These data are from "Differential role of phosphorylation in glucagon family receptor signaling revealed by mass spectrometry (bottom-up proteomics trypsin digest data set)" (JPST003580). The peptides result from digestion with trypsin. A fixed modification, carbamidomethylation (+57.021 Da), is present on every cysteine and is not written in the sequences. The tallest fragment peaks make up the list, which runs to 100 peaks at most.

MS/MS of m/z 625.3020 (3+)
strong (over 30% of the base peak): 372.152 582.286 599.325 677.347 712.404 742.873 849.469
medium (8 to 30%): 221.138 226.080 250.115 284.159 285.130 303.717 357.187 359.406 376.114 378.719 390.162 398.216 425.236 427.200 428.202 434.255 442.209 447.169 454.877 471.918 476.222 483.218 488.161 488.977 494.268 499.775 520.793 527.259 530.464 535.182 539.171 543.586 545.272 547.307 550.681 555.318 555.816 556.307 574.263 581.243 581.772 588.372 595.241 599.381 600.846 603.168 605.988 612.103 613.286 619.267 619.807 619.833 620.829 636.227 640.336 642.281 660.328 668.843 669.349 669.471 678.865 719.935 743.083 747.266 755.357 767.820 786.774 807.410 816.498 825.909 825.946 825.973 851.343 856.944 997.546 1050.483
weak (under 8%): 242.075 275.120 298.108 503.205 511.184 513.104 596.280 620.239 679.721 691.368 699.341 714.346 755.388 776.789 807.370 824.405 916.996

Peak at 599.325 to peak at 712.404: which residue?
Gap of 113.079 observed, consistent with residue mass 113.084 for leucine or isoleucine (L/I).

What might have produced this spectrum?
EPYMDEIFHLPQAQR (prob. 99%)

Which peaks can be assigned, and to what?
- y5, 599.325
- y6, 712.404
- y7, 849.469
- y7 2+, 425.236
- y9 2+, 555.318
- y10 2+, 619.833
- y11 2+, 677.347
- y12 2+, 742.873
- y13 2+, 824.405
- y14 3+, 582.286
- b3, 390.162
- b5, 636.227
- y3-NH3, 357.187
- y11-NH3 2+, 668.843
- b3-H2O, 372.152
- b4-H2O, 503.205
- b6-H2O, 747.266
- MDE internal, 376.114
- IFH internal, 398.216
- EIFH internal, 527.259
- y9 2+ isotope, 555.816
- y11-NH3 2+ isotope, 669.349